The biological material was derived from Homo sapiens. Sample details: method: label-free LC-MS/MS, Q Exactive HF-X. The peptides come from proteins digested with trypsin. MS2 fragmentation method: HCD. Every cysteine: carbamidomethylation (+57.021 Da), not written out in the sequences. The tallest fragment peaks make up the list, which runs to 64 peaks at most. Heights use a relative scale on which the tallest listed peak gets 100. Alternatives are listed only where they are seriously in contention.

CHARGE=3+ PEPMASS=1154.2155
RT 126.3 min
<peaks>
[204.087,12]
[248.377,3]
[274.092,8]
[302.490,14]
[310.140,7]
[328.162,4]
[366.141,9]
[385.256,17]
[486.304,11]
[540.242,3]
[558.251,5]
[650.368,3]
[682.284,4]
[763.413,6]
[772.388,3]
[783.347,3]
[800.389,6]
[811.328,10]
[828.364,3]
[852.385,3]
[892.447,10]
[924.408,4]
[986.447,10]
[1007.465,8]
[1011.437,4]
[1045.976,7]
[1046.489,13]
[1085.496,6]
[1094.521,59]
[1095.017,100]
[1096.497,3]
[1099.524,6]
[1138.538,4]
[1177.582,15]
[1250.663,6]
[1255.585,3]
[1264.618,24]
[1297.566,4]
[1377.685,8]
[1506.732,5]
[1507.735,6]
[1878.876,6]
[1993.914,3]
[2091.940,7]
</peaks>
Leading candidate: AQQTELEWISSPPN(deam)GWEEISGLDENYTPIR, probability 98%
Modified residues: deamidation on N14
Theoretical neutral mass: 3459.6107 Da
Precursor error: +4.0 ppm
Intensity explained: 75%
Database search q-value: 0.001
Species: Homo sapiens
Neutral mass: 3459.625 Da
Stretches of unproven order: A1-Q3, T4-E5, L6-E7, G15-E17, G21-L22, N25-Y26, P28-R30
Assignments: 385.256: y3 | 486.304: y4 | 763.413: y6 | 892.447: y7 | 1007.465: y8 | 1177.582: y10 | 1264.618: y11 | 1377.685: y12 | 1506.732: y13 | 1878.876: y16 | 1993.914: y17 | 1045.976: y18²⁺ | 1094.521: y19²⁺ | 328.162: b3 | 558.251: b5 | 800.389: b7 | 986.447: b8 | 1099.524: b9 | 1085.496: y19-H2O²⁺ | 1507.735: y26-H2O²⁺ | 540.242: b5-H2O | 783.347: b7-NH3 | 1255.585: b11-H2O | 310.140: int(PPN(deam)) | 682.284: int(PPN(deam)GWE) | 1095.017: y19²⁺ iso1